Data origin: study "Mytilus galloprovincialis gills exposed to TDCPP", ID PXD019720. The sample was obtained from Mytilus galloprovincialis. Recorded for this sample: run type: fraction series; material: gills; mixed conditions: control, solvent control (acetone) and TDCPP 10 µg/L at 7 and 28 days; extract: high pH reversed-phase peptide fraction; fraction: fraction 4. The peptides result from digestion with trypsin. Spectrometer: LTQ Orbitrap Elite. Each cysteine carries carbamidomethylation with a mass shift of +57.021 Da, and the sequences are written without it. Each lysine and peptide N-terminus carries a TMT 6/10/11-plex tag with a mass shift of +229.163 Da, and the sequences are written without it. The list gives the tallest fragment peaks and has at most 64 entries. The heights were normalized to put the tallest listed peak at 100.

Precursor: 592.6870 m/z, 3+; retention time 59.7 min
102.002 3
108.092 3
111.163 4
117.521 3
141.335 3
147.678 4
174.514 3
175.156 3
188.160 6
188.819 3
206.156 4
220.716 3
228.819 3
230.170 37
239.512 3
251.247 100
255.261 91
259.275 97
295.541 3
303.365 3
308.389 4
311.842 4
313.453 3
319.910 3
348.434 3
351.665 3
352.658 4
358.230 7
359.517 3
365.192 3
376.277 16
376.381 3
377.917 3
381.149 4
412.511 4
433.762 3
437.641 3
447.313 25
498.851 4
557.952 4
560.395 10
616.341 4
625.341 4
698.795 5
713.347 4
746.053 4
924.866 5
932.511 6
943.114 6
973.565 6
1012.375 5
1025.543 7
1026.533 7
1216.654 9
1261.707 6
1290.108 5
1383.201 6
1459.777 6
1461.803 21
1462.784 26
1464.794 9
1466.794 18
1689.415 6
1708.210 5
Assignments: y1 +K (376.277), y2 +A (447.313), y3 +I (560.395), y6 +ENE (932.511), b1 +Q (358.230), b4 +KEE (973.565), b6 +NE (1216.654), intact tag (230.170)
ID: QKEENEIAK
ID confidence: 0.90
Modifications: only the fixed ones
Formula: C69[13C]12H137N16[15N]3O24
Calculated mass: 1775.0397 Da
Mass error: -0.3 ppm
Intensity explained: 17%
Backbone bonds with an ion: 6 of 8
Protein match: Dynein intermediate chain 1, axonemal (MGAL_10B006669, A0A8B6GJK9)
Position in protein: 689-697
Measured neutral mass: 1775.039 Da